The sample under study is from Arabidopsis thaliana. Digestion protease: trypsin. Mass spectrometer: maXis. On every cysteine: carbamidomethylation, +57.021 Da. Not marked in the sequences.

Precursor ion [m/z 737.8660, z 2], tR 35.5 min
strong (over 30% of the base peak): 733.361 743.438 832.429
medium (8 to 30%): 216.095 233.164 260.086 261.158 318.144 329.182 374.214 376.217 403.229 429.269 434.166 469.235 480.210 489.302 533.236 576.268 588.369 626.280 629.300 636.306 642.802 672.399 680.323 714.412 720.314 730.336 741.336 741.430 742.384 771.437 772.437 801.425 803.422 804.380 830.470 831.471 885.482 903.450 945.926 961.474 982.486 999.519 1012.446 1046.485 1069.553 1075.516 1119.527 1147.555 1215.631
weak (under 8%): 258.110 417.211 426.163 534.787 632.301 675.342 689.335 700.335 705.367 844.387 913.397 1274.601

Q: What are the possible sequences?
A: SIQANEVPFDQAR 0.99

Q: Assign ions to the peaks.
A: b3 at 329.182, y3 at 374.214, b6-NH3 at 626.280, y11-NH3++ at 629.300, y5 at 636.306, y6 at 733.361, y7 at 832.429, y8 at 961.474, y9 at 1075.516, y11 at 1274.601
Probable co-eluting peptide: FLEQQNQVLQTK, charge 2, m/z 738.39; its peaks: b2 at 261.158, y3 at 376.217, y4 at 489.302, y5 at 588.369, y7 at 830.470, y10 at 1215.631